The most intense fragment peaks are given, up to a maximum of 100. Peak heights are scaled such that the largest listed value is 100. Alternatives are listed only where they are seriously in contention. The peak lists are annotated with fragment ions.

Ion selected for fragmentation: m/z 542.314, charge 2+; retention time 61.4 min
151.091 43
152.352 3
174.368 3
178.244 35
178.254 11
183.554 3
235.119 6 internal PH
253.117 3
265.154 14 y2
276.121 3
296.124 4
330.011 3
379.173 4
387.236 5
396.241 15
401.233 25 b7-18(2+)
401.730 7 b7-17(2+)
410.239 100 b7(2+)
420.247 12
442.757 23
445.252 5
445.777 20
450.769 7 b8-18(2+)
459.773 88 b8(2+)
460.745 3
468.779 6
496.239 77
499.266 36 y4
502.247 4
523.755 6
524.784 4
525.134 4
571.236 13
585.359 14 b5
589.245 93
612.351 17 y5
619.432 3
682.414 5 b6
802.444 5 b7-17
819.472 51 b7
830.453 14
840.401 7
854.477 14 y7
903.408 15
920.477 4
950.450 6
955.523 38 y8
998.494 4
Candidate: KTLELPHVF
Confidence in the match: 99%
Close rivals: none
PTMs: none
Taxon: Homo sapiens
Measured neutral mass: 1082.613 Da

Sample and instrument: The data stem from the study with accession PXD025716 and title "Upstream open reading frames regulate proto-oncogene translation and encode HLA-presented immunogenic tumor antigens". Origin (species): Homo sapiens. Sample conditions: material: CD34-enriched hematopoietic progenitor cells from mobilized blood; clinical group: benign (no hematological malignancy); extract: HLA class I peptides (W6/32 immunoaffinity); method: nano-LC-MS/MS, Orbitrap Fusion Lumos, CID, positive. The workflow contained no protease digestion step. Acquired with CID fragmentation.